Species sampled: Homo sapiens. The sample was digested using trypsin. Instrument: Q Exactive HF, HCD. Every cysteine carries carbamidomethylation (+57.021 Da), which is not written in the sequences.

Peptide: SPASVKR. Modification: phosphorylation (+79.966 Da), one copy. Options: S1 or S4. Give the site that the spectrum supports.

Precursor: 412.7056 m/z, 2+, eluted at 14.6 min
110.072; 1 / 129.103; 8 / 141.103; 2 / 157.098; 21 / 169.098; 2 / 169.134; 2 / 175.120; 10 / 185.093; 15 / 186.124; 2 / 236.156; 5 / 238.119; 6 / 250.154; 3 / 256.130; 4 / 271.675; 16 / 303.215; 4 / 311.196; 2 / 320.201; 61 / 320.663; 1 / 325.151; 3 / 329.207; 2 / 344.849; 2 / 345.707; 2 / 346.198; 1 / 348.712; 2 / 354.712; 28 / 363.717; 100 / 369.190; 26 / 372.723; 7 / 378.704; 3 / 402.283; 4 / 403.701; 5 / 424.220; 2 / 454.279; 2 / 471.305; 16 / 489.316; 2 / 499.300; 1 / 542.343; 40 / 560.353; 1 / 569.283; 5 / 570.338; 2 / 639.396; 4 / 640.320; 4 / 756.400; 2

The site of modification is S4; the peptide is SPAS(+79.97)VKR. When tested against b2 at 185.093, y6++ at 369.190 and y4 at 569.283, the placement at S4 holds and the placement at S1 does not.

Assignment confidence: 99%
What each peak is:
mz,ion
141.10,int(PA-CO)
157.10,a2
169.10,int(PA)
175.12,y1
185.09,b2
236.16,y4-H3PO4++
238.12,b3-H2O
256.13,b3
271.68,y5-H3PO4++
303.22,y2
320.20,y6-H3PO4++
320.66,y5++
325.15,b4-H3PO4
363.72,precursor-H3PO4++
369.19,y6++
402.28,y3
403.70,precursor-H2O++
424.22,b5-H3PO4
471.31,y4-H3PO4
542.34,y5-H3PO4
569.28,y4
639.40,y6-H3PO4
640.32,y5